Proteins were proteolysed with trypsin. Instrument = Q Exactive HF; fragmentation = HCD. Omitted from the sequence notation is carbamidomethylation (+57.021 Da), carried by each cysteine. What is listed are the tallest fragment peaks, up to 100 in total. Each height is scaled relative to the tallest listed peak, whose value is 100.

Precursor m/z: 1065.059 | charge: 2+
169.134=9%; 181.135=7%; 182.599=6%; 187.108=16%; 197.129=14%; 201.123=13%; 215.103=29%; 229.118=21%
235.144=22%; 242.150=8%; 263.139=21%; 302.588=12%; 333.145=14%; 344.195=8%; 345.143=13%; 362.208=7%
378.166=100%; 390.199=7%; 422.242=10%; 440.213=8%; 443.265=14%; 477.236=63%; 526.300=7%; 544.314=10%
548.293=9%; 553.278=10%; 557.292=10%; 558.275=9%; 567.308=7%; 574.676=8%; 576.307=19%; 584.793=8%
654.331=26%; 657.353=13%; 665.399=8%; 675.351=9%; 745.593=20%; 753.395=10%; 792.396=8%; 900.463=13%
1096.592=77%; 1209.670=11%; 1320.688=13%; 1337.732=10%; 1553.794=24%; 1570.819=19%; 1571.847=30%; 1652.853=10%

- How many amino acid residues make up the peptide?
  The peptide is 18 residues long.

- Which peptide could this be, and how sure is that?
  1. DVYVVTDQIPVFVTMFQK (prob. 0.99)

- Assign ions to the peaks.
  422.242  y_3
553.278  y_4
654.331  y_5
753.395  y_6
900.463  y_7
1096.592  y_9
1209.670  y_10
1337.732  y_11
1553.794  y_13
1652.853  y_14
215.103  b_2
378.166  b_3
477.236  b_4
576.307  b_5
1320.688  y_11-17
187.108  a_2
169.134  int PV-28
197.129  int PV
201.123  int VT
235.144  int VY-28
242.150  int QI
263.139  int VY
344.195  int PVF
345.143  int TDQ
362.208  int VYV
443.265  int PVFV
544.314  int PVFVT
675.351  int PVFVTM

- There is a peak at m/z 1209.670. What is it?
  Ion y_10 is the peak at m/z 1209.670: the last 10 residues (IPVFVTMFQK), charge 1+.

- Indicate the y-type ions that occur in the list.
  y3, y4, y5, y6, y7, y9, y10, y11, y13 and y14.

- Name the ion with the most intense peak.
  You are looking at b_3 at m/z 378.166, which corresponds to the first 3 residues (DVY), charge 1+.

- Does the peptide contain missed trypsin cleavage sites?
  There are none.